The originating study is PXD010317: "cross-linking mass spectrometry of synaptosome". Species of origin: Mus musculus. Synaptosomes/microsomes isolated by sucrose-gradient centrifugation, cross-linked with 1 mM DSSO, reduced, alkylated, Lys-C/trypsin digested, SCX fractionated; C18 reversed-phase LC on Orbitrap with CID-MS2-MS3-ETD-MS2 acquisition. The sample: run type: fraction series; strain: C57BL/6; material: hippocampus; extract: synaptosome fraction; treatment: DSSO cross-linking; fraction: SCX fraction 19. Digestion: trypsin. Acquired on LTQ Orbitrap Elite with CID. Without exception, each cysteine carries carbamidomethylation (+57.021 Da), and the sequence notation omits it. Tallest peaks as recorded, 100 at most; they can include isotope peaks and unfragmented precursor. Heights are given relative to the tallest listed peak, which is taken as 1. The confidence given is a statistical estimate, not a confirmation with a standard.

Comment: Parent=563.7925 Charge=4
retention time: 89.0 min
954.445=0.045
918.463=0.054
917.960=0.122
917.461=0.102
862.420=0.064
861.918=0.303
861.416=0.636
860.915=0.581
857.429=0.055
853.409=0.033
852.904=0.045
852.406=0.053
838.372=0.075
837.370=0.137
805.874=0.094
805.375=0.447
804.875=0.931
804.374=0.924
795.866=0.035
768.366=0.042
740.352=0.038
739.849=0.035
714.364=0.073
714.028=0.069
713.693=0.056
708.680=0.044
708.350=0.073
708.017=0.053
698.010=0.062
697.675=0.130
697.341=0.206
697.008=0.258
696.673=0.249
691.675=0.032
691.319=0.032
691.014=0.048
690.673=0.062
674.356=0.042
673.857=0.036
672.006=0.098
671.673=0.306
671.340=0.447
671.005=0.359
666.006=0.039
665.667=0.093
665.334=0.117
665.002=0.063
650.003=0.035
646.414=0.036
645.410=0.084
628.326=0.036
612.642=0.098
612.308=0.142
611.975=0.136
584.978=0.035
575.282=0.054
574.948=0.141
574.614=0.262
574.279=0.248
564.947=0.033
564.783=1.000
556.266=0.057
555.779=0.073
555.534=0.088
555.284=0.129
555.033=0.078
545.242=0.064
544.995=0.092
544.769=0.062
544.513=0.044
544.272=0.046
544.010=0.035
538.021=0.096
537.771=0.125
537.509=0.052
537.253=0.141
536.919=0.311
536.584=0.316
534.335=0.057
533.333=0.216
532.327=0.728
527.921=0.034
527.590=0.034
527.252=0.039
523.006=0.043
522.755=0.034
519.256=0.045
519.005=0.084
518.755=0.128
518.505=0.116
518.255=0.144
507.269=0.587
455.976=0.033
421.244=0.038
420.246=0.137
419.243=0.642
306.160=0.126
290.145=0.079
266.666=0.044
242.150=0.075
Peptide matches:
- LQEENHQLRSENELILMR	0.99
PTMs: none
Elemental formula: C94H158N30O32S
Calculated mass: 2251.1379 Da
Precursor error: +1.3 ppm
Share of listed intensity explained: 65%
Bond coverage: 8 of 17
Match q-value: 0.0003
Source protein: RUN and FYVE domain-containing protein 2 (Rufy2, Q8R4C2)
Residues: 251-268
Neutral mass: 2251.141 Da
Fragment matches:
mz,ion
242.150,b2
266.666,y4++
306.160,y2
419.243,y3
420.246,y3 isotope
532.327,y4
533.333,y4 isotope
534.335,y4 2nd isotope
536.584,b13+++
536.919,b13+++ isotope
537.253,b13+++ 2nd isotope
544.272,y9-NH3++
544.769,y9-NH3++ isotope
574.279,b14+++
574.614,b14+++ isotope
574.948,b14+++ 2nd isotope
575.282,b14+++ 3rd isotope
584.978,y14+++
611.975,b15+++
612.308,b15+++ isotope
612.642,b15+++ 2nd isotope
645.410,y5
646.414,y5 isotope
671.005,y16+++
671.340,y16+++ isotope
671.673,y16+++ 2nd isotope
672.006,y16+++ 3rd isotope
713.693,y17+++
714.028,y17+++ isotope
714.364,y17+++ 2nd isotope
739.849,b12++
740.352,b12++ isotope
795.866,b13-NH3++
804.374,b13++
804.875,b13++ isotope
805.375,b13++ 2nd isotope
805.874,b13++ 3rd isotope
852.406,b14-NH3++
852.904,b14-NH3++ isotope
853.409,b14-NH3++ 2nd isotope
860.915,b14++
861.416,b14++ isotope
861.918,b14++ 2nd isotope
862.420,b14++ 3rd isotope
917.461,b15++
917.960,b15++ isotope
918.463,b15++ 2nd isotope